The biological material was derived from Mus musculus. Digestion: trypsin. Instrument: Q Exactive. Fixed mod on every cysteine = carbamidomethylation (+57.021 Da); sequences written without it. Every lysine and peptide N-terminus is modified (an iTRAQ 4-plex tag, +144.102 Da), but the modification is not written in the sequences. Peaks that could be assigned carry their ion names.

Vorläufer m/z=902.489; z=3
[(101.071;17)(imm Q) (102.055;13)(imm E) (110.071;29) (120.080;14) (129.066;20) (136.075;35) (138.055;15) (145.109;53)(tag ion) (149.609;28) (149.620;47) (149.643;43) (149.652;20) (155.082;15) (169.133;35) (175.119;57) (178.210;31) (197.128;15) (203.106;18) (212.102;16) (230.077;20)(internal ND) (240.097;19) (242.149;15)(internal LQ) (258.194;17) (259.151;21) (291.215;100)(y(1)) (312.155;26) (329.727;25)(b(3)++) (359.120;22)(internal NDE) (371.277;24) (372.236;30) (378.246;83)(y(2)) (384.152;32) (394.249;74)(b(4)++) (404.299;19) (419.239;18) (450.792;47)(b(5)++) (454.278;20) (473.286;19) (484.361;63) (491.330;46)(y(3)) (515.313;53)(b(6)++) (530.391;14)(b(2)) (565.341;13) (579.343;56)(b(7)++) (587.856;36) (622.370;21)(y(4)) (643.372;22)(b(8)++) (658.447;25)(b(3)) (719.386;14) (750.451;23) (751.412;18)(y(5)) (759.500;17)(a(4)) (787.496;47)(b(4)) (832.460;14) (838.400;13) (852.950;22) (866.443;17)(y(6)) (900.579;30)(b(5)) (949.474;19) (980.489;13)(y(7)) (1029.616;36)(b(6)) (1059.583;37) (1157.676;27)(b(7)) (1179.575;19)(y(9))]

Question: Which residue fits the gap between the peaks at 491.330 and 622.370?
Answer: Observed 131.040, residue mass 131.040, matched to methionine (M).

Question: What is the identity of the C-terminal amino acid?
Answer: The residue is lysine (K).

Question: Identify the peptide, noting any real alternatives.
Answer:
* KLQELEQQLQAQNDEMLSK | secure, 99%